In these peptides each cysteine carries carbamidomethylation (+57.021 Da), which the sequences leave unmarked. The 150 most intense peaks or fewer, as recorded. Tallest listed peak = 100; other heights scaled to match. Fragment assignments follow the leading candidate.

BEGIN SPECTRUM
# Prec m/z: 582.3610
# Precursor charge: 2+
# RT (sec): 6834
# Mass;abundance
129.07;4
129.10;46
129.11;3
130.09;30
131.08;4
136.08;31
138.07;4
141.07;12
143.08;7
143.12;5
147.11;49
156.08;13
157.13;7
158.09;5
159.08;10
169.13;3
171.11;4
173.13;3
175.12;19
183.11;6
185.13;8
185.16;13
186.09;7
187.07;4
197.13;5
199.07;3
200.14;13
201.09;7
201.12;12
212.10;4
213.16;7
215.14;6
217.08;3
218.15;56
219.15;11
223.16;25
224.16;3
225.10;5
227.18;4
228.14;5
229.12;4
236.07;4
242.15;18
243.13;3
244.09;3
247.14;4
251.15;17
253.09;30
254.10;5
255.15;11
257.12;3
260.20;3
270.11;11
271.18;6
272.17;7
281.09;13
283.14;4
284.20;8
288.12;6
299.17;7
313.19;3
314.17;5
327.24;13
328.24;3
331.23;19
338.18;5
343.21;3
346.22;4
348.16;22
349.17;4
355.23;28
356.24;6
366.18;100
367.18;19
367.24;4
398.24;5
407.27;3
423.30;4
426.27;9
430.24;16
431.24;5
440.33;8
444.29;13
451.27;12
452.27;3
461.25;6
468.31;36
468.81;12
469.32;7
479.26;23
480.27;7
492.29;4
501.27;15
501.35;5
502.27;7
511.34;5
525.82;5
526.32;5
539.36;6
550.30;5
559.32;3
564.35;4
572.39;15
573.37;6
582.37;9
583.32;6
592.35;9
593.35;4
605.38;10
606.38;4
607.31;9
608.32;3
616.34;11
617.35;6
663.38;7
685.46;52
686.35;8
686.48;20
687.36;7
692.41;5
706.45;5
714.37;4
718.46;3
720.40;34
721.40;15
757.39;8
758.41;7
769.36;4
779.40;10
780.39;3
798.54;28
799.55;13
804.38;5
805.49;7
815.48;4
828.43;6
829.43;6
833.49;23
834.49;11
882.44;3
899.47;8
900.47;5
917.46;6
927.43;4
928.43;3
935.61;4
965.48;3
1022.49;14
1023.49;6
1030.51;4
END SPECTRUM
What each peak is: 147.11 y_1 +K; 218.15 y_2 +A; 331.23 y_3 +I; 501.35 y_5 +GL; 685.46 y_7 +LA; 798.54 y_8 +I; 935.61 y_9 +H; 468.31 y_9^2; 525.82 y_10^2 +D; 229.12 b_2 +ID; 366.18 b_3 +H; 479.26 b_4 +I; 592.35 b_5 +L; 663.38 b_6 +A; 720.40 b_7 +G; 833.49 b_8 +L; 129.10 y_1-18; 130.09 y_1-17; 200.14 y_2-18; 348.16 b_3-18; 461.25 b_4-18; 815.48 b_8-18; 201.12 a_2; 338.18 a_3; 451.27 a_4; 564.35 a_5; 692.41 a_7; 805.49 a_8; 582.37 precursor^2; 129.07 internal AG; 143.12 internal GL-28; 157.13 internal LA-28; 171.11 internal GL; 185.13 internal LA; 223.16 internal HI-28; 225.10 internal DH-28; 227.18 internal IL; 242.15 internal LAG; 251.15 internal HI; 253.09 internal DH; 284.20 internal GLI; 355.23 internal ILAG; 219.15 y_2 M+1; 224.16 internal HI-28 M+1; 254.10 internal DH M+1; 349.17 b_3-18 M+1; 356.24 internal ILAG M+1; 367.18 b_3 M+1; 452.27 a_4 M+1; 468.81 y_9^2 M+1; 480.27 b_4 M+1; 526.32 y_10^2 M+1; 593.35 b_5 M+1; 721.40 b_7 M+1; 799.55 y_8 M+1; 834.49 b_8 M+1
Peptide: IDHILAGLIAK [very strong]
Molecular formula: C54H94N14O14 | Monoisotopic mass: 1162.7074 Da | Precursor error: +0.0 ppm | Share of listed intensity explained: 59% | Backbone bonds with an ion: 10 of 10 | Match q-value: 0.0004 | From protein: Periplasmic tricarboxylate binding receptor (TctC) (tctC, Q1LHF5) | Measured neutral mass: 1162.707 Da | Peptide ends: one end was not made by the enzyme

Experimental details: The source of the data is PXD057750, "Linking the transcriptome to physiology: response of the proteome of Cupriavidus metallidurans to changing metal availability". Taxonomy: Cupriavidus metallidurans CH34. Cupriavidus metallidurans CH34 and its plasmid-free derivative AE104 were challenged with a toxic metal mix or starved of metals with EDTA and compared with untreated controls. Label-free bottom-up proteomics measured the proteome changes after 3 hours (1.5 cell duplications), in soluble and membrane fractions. The sample: medium: Tris-buffered mineral salt medium with sodium gluconate. Peptides were generated by digestion with trypsin. Mass spectrometer: Orbitrap Exploris 480. Fragmentation method: HCD.